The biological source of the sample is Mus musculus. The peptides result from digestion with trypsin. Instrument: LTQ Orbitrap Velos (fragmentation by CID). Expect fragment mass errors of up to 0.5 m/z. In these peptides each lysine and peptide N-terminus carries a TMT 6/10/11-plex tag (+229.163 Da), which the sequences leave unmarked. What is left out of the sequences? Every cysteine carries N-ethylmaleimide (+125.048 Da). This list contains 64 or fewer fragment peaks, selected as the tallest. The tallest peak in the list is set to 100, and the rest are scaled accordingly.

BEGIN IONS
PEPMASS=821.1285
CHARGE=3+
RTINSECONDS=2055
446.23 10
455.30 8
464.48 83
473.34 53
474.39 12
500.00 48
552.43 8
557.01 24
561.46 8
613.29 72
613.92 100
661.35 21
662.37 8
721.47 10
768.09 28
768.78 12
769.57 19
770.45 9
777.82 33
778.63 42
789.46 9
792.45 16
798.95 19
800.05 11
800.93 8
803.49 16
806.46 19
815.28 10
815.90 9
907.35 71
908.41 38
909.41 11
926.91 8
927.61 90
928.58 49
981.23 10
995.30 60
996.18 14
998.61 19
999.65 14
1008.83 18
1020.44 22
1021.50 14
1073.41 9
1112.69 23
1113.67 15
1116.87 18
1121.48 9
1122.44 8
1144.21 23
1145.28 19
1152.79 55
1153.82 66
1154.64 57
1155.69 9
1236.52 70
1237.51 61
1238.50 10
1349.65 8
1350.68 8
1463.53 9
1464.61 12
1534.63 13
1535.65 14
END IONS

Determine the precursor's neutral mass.
Applying (m/z − 1.00728) × 3 yields 2460.364 Da.

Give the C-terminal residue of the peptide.
K (lysine).

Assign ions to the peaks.
473.34 is y2 +PK | 927.61 is y4 +PK | 464.48 is y4²⁺ | 998.61 is y5 +A | 500.00 is y5²⁺ | 1112.69 is y6 +N | 557.01 is y6²⁺ | 613.29 is y7²⁺ +I | 721.47 is y9²⁺ +TD | 777.82 is y10²⁺ +I | 1008.83 is y14²⁺ | 1073.41 is y15²⁺ +E | 446.23 is b2 +SE | 661.35 is b4 +SQ | 792.45 is b5 +M | 907.35 is b6 +D | 1020.44 is b7 +I | 1121.48 is b8 +T | 561.46 is b8²⁺ | 1236.52 is b9 +D | 1349.65 is b10 +I | 1463.53 is b11 +N | 1534.63 is b12 +A | 768.09 is b12²⁺ | 995.30 is b14²⁺ +PK | 455.30 is y2-H2O | 552.43 is b8-H2O²⁺ | 815.28 is precursor-H2O³⁺ | 474.39 is y2+i | 662.37 is b4+i | 908.41 is b6+i | 928.58 is y4+i | 999.65 is y5+i | 1021.50 is b7+i | 1113.67 is y6+i | 1122.44 is b8+i | 1237.51 is b9+i | 1350.68 is b10+i | 1535.65 is b12+i

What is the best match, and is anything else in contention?
SESQMDITDINAPKPK (confident)

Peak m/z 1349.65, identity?
That peak, m/z 1349.65, is b10: the first 10 residues (SESQMDITDI), charge 1+.

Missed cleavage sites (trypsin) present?
Zero missed sites.